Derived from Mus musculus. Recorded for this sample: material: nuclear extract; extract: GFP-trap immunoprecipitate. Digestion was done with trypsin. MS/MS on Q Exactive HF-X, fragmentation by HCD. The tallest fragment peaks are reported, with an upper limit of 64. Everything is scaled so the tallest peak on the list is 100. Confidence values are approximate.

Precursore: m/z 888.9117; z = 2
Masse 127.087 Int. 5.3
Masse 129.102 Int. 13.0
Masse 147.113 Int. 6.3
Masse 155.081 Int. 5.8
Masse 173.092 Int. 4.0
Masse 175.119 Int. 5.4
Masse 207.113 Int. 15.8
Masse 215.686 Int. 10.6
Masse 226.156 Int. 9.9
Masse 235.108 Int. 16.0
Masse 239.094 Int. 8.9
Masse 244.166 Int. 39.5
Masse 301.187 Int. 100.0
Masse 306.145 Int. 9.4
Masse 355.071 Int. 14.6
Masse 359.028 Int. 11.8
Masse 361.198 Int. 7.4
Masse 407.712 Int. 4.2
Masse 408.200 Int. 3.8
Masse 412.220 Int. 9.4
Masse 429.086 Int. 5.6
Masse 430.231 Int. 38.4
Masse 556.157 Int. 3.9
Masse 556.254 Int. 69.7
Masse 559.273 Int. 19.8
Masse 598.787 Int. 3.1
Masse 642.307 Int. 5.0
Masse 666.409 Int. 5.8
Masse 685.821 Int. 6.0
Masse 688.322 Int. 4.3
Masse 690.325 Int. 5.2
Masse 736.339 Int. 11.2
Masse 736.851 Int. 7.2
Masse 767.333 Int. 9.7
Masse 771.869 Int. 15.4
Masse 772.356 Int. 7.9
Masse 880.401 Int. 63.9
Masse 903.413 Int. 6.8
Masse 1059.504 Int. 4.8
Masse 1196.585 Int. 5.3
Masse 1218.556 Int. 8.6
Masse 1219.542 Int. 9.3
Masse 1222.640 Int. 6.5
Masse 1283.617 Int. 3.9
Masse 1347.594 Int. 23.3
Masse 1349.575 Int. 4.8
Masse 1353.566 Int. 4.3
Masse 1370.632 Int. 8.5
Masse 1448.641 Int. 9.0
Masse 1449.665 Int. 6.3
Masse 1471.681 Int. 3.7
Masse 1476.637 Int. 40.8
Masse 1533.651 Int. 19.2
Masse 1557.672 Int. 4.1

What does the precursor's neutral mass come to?
M = (m/z − 1.00728) × 2 = 1775.809 Da.

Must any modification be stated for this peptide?
Negative.

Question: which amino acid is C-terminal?
Lysine [K].

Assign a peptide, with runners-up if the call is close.
1) SFATSSHRNTEEEGPK (0.99)

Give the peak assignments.
127.09 internal-GP-CO | 129.10 y1-H2O+ | 147.11 y1+ | 155.08 internal-GP | 173.09 internal-AT | 207.11 a2+ | 226.16 y2-H2O+ | 235.11 b2+ | 244.17 y2+ | 301.19 y3+ | 306.15 b3+ | 412.22 y4-H2O+ | 430.23 y4+ | 559.27 y5+ | 598.79 y10++ | 642.31 y11++ | 685.82 y12++ | 688.32 y6+ | 736.34 y13++ | 767.33 b14++ | 771.87 y14++ | 880.40 parent-NH3++ | 903.41 y8+ | 1059.50 y9+ | 1218.56 b11+ | 1347.59 b12+ | 1370.63 y12+ | 1448.64 a13+ | 1471.68 y13+ | 1476.64 b13+ | 1533.65 b14+

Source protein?
Bcl-2-associated transcription factor 1 (Bclaf1, Q8K019), residues 420 to 435.

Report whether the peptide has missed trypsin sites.
1 skipped, after R8.

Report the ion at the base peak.
It is y3+ at m/z 301.187: the last 3 residues (GPK), charge 1+.

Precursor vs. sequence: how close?
The calculated m/z equals 888.9110; accordingly, the error equals +0.8 ppm.